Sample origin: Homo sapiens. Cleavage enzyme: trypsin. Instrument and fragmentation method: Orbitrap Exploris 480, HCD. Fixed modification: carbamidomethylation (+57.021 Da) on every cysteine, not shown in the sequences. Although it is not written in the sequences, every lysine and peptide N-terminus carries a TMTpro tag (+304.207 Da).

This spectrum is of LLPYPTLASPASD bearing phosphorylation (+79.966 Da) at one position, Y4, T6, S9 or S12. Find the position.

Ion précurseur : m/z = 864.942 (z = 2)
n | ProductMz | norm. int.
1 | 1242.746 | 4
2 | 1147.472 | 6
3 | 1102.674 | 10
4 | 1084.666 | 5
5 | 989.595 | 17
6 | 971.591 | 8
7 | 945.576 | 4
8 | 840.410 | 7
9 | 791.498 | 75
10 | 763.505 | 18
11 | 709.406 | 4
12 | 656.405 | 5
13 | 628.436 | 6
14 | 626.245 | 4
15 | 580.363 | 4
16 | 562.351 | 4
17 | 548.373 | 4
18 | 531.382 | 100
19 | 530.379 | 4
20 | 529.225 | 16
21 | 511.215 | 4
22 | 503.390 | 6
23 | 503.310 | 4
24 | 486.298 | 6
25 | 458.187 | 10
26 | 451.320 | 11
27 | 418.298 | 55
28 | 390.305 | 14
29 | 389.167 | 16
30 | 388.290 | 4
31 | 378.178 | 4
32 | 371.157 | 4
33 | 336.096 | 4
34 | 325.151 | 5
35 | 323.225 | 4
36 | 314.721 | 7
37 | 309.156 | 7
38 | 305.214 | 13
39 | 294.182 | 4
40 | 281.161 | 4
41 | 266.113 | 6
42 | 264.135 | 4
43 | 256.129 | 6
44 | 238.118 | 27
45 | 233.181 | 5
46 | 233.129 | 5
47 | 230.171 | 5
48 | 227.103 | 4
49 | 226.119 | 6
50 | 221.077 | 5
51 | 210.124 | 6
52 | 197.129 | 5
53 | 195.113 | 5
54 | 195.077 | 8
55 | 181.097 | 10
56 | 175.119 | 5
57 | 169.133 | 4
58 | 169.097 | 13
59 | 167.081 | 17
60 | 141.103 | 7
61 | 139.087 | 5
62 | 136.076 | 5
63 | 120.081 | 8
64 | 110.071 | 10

On the basis of b6 at 989.595 and b7 at 1102.674, the site that fits is S9, not T6. Compatible with y2 at 221.077 and y4 at 389.167: S9. Not compatible: S12. Checked against b4 at 791.498, b6 at 989.595 and b7 at 1102.674: S9 fits, no fit for Y4. Position of the modification: S9. Written out: LLPYPTLAS[+79.9663]PASD.

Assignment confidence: very high, 99%
Matched peaks: immonium Y (136.076); int. PA-28 (141.103); int. PA (169.097); y2 (221.077); int. PAS-18 (238.118); int. PAS (256.129); whole tag (305.214); int. AS[+79.9663]P (336.096); y4-18 (371.157); y4 (389.167); a1 (390.305); b1 (418.298); y5-98 (458.187); a2 (503.390); y6-98 (529.225); b2 (531.382); b3 (628.436); a4 (763.505); b4 (791.498); y9-98 (840.410); b6-18 (971.591); b6 (989.595); b7-18 (1084.666); b7 (1102.674); b9-98 (1242.746)